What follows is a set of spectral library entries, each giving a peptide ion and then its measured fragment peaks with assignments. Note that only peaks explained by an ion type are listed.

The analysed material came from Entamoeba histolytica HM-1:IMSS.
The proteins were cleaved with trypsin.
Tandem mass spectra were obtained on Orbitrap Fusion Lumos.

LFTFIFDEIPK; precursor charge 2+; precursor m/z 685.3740
147.113 12 <y1>,
215.139 3 <int(EI-CO)>,
221.128 37 <int(FT-CO)>,
226.155 12 <y2-H2O>,
231.113 7 <int(FT-H2O)>,
233.165 100 <a2>,
243.134 3 <int(EI)>,
244.165 95 <y2>,
245.077 4 <int(DE)>,
249.123 28 <int(FT)>,
261.160 52 <b2>,
263.103 6 <int(FD)>,
344.197 23 <b3-H2O>,
357.250 10 <y3>,
358.161 5 <int(DEI)>,
362.207 24 <b3>,
376.186 7 <int(IFD)>,
378.181 9 <int(FTF-H2O)>,
392.145 22 <int(FDE)>,
396.192 3 <int(FTF)>,
481.280 4 <a4>,
486.292 8 <y4>,
491.266 10 <b4-H2O>,
505.229 26 <int(IFDE)>,
509.276 6 <b4>,
523.255 3 <int(FIFD)>,
601.320 8 <y5>,
604.348 3 <b5-H2O>,
619.826 4 <y10-H2O 2+>,
748.386 37 <y6>,
861.470 30 <y7>,
995.483 4 <b8-H2O>,
1008.537 18 <y8>,
1109.585 30 <y9>,
1256.657 4 <y10>
ID confidence: 0.99

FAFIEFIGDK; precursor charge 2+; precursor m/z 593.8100
129.102 35 <y1-H2O>,
130.086 18 <y1-NH3>,
147.113 26 <y1>,
191.118 100 <a2>,
215.139 11 <int(IE-CO)>,
219.113 76 <b2>,
233.165 43 <int(FI-CO)>,
243.134 10 <int(IE)>,
249.124 10 <int(EF-CO)>,
261.160 19 <int(FI)>,
262.140 9 <y2>,
277.119 13 <int(EF)>,
319.161 38 <y3>,
366.181 16 <b3>,
390.203 27 <int(FIE)>,
411.225 6 <y7 2+>,
432.245 29 <y4>,
537.271 10 <int(FIEF)>,
579.313 35 <y5>,
608.310 6 <b5>,
690.348 13 <y6-H2O>,
708.356 63 <y6>,
821.440 38 <y7>,
968.508 45 <y8>,
1039.541 22 <y9>
ID confidence: 0.99

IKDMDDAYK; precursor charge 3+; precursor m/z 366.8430
129.102 100 <y1-H2O>,
130.086 44 <y1-NH3>,
136.076 56 <imm. Y>,
147.113 68 <y1>,
242.186 8 <b2>,
302.098 4 <int(DDA)>,
310.176 36 <y2>,
357.214 11 <b3>,
362.102 5 <int(DMD)>,
381.213 20 <y3>,
484.708 9 <y8-NH3 2+>,
490.196 12 <int(KDMD)>,
493.220 12 <y8 2+>,
496.240 19 <y4>,
611.269 13 <y5>,
742.307 8 <y6>,
839.320 10 <y7-H2O>,
857.332 24 <y7>
ID confidence: 0.99